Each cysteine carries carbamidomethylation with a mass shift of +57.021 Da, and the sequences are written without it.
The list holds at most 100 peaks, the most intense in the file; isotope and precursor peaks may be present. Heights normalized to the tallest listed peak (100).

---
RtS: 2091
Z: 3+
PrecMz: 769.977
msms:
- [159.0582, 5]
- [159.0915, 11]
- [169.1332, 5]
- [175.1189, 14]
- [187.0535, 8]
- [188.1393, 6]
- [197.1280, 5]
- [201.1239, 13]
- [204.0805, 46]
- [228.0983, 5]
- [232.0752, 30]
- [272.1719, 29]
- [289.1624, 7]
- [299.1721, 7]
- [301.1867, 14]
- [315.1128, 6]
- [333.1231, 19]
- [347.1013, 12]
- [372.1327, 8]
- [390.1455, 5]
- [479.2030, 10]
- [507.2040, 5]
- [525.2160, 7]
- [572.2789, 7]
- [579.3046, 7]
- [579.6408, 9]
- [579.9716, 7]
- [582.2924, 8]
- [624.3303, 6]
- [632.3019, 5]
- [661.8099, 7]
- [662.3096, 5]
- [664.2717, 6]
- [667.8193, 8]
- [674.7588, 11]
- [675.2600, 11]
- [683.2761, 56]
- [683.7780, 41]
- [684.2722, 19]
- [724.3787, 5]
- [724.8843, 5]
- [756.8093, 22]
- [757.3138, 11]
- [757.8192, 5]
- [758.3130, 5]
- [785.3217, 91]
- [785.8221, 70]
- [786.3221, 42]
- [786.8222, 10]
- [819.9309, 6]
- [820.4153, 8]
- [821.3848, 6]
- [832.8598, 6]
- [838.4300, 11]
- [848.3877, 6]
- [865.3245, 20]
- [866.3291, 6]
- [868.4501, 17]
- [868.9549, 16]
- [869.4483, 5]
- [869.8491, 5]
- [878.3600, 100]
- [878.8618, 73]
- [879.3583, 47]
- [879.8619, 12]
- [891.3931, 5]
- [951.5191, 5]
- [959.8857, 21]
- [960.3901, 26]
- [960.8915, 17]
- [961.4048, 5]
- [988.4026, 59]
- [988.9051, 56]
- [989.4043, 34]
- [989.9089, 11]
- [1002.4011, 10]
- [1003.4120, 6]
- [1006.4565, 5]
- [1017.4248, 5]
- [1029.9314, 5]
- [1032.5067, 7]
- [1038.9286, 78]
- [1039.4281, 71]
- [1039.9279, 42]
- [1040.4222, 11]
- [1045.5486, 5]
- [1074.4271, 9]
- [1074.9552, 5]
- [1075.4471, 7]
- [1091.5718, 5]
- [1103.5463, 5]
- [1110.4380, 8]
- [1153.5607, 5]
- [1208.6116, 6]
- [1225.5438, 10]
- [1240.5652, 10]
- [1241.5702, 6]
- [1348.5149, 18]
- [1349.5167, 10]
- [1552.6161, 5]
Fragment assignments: 175.1189 -> y1, 479.2030 -> y4, 865.3245 -> y7, 683.2761 -> y11++, 756.8093 -> y12++, 785.3217 -> y13++, 878.3600 -> y14++, 959.8857 -> y15++, 988.4026 -> y16++, 1038.9286 -> y17++, 232.0752 -> b2, 333.1231 -> b3, 390.1455 -> b4, 1348.5149 -> y11-NH3, 674.7588 -> y11-NH3++, 1552.6161 -> y13-NH3, 869.8491 -> y14-NH3++, 315.1128 -> b3-H2O, 372.1327 -> b4-H2O, 204.0805 -> a2, 159.0915 -> immonium W, 675.2600 -> y11-NH3++ isotope, 683.7780 -> y11++ isotope, 757.3138 -> y12++ isotope, 757.8192 -> y12++ 2nd isotope, 785.8221 -> y13++ isotope, 786.3221 -> y13++ 2nd isotope, 786.8222 -> y13++ 3rd isotope, 866.3291 -> y7 isotope, 878.8618 -> y14++ isotope, 879.3583 -> y14++ 2nd isotope, 879.8619 -> y14++ 3rd isotope, 960.3901 -> y15++ isotope, 960.8915 -> y15++ 2nd isotope, 988.9051 -> y16++ isotope, 989.4043 -> y16++ 2nd isotope, 989.9089 -> y16++ 3rd isotope, 1039.4281 -> y17++ isotope, 1039.9279 -> y17++ 2nd isotope, 1040.4222 -> y17++ 3rd isotope, 1349.5167 -> y11-NH3 isotope
Peptide call: CATGYWGFPSCRPCECSGR
Confidence: 99%
Not ruled out: none found
Mods: only the fixed ones; Elemental formula: C95H138N30O30S4; Theoretical neutral mass: 2306.9078 Da; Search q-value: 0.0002; Neutral mass: 2306.909 Da; Residues whose order the peaks leave open: C1-A2, P9-R12, P13-E15, C16-G18

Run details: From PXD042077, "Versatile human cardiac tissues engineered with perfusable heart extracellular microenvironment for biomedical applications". The sample is from Sus scrofa domesticus. Sample details: material: decellularized heart extracellular matrix hydrogel. The protease used was trypsin. Spectra were acquired by HCD fragmentation; the instrument was Q Exactive HF.